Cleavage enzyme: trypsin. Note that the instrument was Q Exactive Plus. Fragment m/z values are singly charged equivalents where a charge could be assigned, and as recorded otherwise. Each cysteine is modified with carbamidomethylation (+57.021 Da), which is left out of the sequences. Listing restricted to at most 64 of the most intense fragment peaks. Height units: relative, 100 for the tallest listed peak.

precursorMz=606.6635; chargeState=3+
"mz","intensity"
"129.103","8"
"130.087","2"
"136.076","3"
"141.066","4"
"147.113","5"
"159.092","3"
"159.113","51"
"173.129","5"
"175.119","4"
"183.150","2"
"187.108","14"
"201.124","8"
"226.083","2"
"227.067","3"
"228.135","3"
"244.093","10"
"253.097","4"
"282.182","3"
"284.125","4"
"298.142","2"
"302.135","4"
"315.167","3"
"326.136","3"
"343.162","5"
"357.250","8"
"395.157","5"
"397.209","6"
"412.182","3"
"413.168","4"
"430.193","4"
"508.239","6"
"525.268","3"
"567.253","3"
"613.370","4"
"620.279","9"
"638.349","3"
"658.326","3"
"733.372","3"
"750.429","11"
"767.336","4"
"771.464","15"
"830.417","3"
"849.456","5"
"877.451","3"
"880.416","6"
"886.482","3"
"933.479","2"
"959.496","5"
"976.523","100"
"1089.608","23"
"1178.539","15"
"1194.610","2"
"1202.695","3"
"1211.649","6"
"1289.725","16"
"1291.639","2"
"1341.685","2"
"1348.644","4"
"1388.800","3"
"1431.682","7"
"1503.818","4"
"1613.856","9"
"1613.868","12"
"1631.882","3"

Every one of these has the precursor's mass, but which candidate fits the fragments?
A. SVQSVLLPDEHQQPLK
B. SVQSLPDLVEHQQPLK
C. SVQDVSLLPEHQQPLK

C: SVQDVSLLPEHQQPLK. Match counts for b and y ions: 8 for A, 8 for B and 14 for C.

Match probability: 0.99
Matched peaks:
ion	m/z
y1 +K	147.113
y3 +PL	357.250
y5 +QQ	613.370
y6 +H	750.429
y8 +PE	976.523
y9 +L	1089.608
y10 +L	1202.695
y11 +S	1289.725
y12 +V	1388.800
y13 +D	1503.818
y14 +Q	1631.882
b2 +SV	187.108
b3 +Q	315.167
b4 +D	430.193
y1-H2O	129.103
y1-NH3	130.087
y8-NH3	959.496
y14-H2O	1613.868
b3-NH3	298.142
b4-H2O	412.182
b4-NH3	413.168
a2	159.113
int(SL-CO)	173.129
int(SL)	201.124
int(VQ)	228.135
int(QD)	244.093
int(DVS-H2O)	284.125
int(DVS)	302.135
int(VQD)	343.162
int(PEHQQ)	620.279